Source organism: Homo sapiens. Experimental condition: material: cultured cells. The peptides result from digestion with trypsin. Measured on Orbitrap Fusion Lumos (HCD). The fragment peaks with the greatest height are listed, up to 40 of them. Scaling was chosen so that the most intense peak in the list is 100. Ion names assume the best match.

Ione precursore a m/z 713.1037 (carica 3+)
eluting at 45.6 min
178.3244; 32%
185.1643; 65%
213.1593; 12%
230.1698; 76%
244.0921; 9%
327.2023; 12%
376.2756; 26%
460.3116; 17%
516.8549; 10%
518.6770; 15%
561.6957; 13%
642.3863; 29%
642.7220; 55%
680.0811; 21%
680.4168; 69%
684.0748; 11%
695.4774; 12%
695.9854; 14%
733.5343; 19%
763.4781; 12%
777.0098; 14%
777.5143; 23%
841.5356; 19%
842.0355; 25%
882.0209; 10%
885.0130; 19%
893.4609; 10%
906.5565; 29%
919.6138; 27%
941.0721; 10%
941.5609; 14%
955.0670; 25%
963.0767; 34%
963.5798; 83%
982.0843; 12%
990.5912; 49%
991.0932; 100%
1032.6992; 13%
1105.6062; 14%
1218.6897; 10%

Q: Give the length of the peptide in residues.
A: Length: 11 residues.

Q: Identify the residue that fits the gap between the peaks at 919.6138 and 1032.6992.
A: A residue mass of 113.0841, that of leucine or isoleucine (L/I), matches the observed gap of 113.0854.

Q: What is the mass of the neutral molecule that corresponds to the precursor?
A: Subtract 1.00728 from the m/z and multiply the result by 3: 2136.289 Da.

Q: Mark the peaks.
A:
y1 +K(tmt): 376.2756
y2 +K(tmt): 733.5343
y3 +W: 919.6138
y3^2: 460.3116
y4 +I: 1032.6992
y4^2: 516.8549
y5^2 +K(tmt): 695.4774
y6^2 +Y: 777.0098
y7^2 +E: 841.5356
y9^2 +NE: 963.0767
y9^3: 642.3863
y10^3 +I: 680.0811
b2 +VI: 213.1593
b3 +N: 327.2023
b7: 1105.6062
b8 +I: 1218.6897
a2: 185.1643
cleaved tag: 230.1698
y9^3 M+1: 642.7220
y5^2 M+1: 695.9854
y6^2 M+1: 777.5143
y7^2 M+1: 842.0355

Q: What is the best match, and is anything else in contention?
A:
#1 VINEEYK(tmt)IWK(tmt)K(tmt) [99%]